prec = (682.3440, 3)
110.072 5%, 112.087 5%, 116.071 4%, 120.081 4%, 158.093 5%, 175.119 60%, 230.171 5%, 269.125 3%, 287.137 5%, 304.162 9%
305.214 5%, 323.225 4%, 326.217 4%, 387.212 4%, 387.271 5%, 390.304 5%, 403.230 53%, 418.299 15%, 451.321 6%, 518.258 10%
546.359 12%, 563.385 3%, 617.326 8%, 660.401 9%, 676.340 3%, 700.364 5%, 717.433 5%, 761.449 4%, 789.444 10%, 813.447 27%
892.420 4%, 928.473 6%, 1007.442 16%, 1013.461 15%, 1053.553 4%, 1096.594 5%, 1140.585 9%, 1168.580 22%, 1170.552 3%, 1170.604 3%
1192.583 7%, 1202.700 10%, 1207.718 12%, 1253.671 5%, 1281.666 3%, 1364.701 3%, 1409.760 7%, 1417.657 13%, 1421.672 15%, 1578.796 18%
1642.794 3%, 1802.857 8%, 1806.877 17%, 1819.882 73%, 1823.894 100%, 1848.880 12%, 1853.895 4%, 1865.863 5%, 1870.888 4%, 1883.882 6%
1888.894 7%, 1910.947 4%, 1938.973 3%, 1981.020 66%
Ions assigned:
  112.087 Imm-R-NH3
  158.093 y1-NH3
  175.119 y1
  287.137 y2-NH3
  304.162 y2
  305.214 whole tag
  390.304 a1
  403.230 y3
  418.299 b1
  518.258 y4
  546.359 b2
  617.326 y5
  660.401 b3
  676.340 precursor-H2O(3+)
  700.364 y6-CH4SO
  761.449 a4
  789.444 b4
  813.447 y7-CH4SO
  928.473 y8-CH4SO
  1053.553 b6
  1140.585 a7
  1168.580 b7
  1192.583 y10-CH4SO
  1253.671 a8
  1281.666 b8
  1364.701 b9-CH4SO
  1578.796 b11-CH4SO
  1642.794 b11
  1853.895 b13-NH3
Candidates, best first:
1) [TMTpro]-LQNEIEDLM[Oxidation]VDVER and a sodium ion in place of a proton (+21.982 Da), position not fixed by the fragments (strong)
Observed mass: 2044.010 Da

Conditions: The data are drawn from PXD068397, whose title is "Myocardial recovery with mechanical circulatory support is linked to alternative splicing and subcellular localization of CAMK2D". Origin (species): Homo sapiens. The proteins underwent trypsin digestion. Instrument used: Q Exactive HF-X. Processing: isotope clusters collapsed and converted to charge 1; other peaks left as measured.